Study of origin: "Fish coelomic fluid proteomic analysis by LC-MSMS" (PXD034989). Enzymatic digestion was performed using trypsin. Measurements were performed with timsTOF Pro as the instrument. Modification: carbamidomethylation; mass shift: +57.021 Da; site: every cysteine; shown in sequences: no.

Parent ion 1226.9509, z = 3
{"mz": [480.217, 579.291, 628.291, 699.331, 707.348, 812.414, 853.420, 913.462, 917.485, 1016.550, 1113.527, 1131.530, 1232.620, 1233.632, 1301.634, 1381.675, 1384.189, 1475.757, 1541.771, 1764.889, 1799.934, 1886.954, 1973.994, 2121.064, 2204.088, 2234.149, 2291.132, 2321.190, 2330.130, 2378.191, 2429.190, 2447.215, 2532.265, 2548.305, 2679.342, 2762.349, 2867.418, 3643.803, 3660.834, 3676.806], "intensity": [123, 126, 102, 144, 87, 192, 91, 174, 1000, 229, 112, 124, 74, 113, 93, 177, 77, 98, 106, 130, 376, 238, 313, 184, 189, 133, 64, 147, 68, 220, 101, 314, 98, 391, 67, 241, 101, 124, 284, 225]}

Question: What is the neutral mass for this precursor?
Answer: Multiplying (m/z − 1.00728) by 3 gives a neutral mass of 3677.831 Da.

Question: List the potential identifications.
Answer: QELQEALTSMGLGSLFSSPNLSGVSEVPLQVSSMR, probability 0.99

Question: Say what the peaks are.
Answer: 480.217 (y4); 579.291 (y5); 628.291 (b5); 699.331 (b6); 707.348 (y6); 812.414 (b7); 913.462 (b8); 917.485 (y8); 1016.550 (y9); 1113.527 (b10-H2O); 1131.530 (b10); 1232.620 (y11); 1301.634 (b12); 1475.757 (y14); 1541.771 (b15-NH3); 1799.934 (y17); 1886.954 (y18); 1973.994 (y19); 2121.064 (y20); 2204.088 (b21); 2234.149 (y21); 2291.132 (b22); 2321.190 (y22); 2330.130 (b23-H2O); 2378.191 (y23); 2429.190 (b24-H2O); 2447.215 (b24); 2548.305 (y25); 2679.342 (y26); 2762.349 (b27); 2867.418 (y28)

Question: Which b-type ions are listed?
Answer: b5, b6, b7, b8, b10, b12, b21, b22, b24 and b27.

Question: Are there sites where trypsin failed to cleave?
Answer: Count: 0.

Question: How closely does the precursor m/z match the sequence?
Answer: Theory gives m/z 1226.9500; the error is then +0.8 ppm.

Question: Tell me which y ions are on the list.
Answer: y4, y5, y6, y8, y9, y11, y14, y17, y18, y19, y20, y21, y22, y23, y25, y26 and y28.